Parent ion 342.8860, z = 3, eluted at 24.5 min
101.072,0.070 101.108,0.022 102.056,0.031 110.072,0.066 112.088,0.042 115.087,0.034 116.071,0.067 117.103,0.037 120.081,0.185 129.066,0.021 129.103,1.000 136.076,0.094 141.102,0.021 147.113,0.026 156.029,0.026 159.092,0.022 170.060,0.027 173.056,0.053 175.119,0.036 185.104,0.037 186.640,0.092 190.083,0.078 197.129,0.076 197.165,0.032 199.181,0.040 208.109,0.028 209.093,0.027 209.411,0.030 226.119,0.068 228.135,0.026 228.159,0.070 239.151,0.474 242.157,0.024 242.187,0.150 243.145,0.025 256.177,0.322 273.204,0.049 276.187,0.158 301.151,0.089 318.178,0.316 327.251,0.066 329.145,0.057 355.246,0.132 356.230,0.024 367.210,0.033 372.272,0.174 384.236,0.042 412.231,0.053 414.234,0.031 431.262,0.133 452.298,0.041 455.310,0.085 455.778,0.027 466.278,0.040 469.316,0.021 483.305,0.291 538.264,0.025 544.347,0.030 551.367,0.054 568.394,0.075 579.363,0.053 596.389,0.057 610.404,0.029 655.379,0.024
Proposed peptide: VRVQLIKNG, probability 99%
Chemical formula: C45H83N15O12
Calculated monoisotopic mass: 1025.6346 Da
Mass error: +1.6 ppm
Precursor neutral mass: 1025.636 Da
Residues whose order the peaks leave open: V1-R2, N8-G9
Annotation: y(2) = 190.083, y(3) = 318.178, y(4) = 431.262, y(5) = 544.347, b(2) = 256.177, b(3) = 355.246, b(4) = 483.305, b(4)++ = 242.157, b(5) = 596.389, y(2)-NH3 = 173.056, y(3)-NH3 = 301.151, y(4)-NH3 = 414.234, y(6)-NH3 = 655.379, y(8)-NH3++ = 455.778, b(2)-NH3 = 239.151, b(4)-NH3 = 466.278, b(5)-NH3 = 579.363, a(3) = 327.251, a(4) = 455.310, a(5) = 568.394, IKN internal = 356.230, RVQ internal = 384.236, LIKN internal = 469.316, imm. Q = 101.072, imm. K = 101.108, imm. R-NH3 = 112.088

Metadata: The sample material stems from Macrostomum lignano. Sample details: strain: DV1; material: tail tissue; extract: deglycosylated. Enzyme used for proteolysis: Lys-N. For these measurements the instrument was Q Exactive and fragmentation was done by HCD.